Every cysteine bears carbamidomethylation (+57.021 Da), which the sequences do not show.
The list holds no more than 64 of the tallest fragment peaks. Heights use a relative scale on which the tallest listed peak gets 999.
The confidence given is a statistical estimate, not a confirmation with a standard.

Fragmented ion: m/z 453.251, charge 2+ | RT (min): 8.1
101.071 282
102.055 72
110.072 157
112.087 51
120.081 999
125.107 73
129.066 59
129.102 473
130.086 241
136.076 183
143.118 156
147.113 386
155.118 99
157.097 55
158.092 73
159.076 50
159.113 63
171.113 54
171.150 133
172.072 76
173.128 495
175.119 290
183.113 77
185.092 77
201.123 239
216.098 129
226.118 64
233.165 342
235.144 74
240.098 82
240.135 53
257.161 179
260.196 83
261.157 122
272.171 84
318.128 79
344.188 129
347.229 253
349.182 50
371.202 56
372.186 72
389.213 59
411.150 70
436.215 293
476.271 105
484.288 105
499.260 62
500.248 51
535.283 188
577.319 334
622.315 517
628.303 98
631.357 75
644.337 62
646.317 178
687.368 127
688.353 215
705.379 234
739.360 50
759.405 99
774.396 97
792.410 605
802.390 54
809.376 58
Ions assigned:
- y1, 147.113
- y2, 260.196
- y3, 347.229
- y4, 476.271
- y5, 577.319
- y6, 705.379
- y7, 792.410
- b2, 201.123
- y1-H2O, 129.102
- y1-NH3, 130.086
- y6-H2O, 687.368
- y6-NH3, 688.353
- y6-H2O^2, 344.188
- y7-H2O, 774.396
- b2-H2O, 183.113
- a2, 173.128
- int. TES, 318.128
- imm(Q), 101.071
- imm(E), 102.055
Possible identities:
1) LSQTESLK [99%]
Formula: C38H68N10O15
Theoretical neutral mass: 904.4866 Da
Explained intensity: 43%
Taxon: Chlamydomonas reinhardtii
Neutral mass: 904.487 Da
Order not fixed by the main ion series: none

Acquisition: The sample material stems from Chlamydomonas reinhardtii. The study asks how different transition zone proteins control the protein composition of cilia in Chlamydomonas reinhardtii. Cilia were isolated from wild type and three transition zone mutants (tctn1, cep290, nphp4) and profiled by label-free proteomics. The sample: strain: 21gr (CC-1690, mt+); genotype: wild type; material: cilia. Proteins were proteolysed with trypsin. Setup: Q Exactive HF, HCD.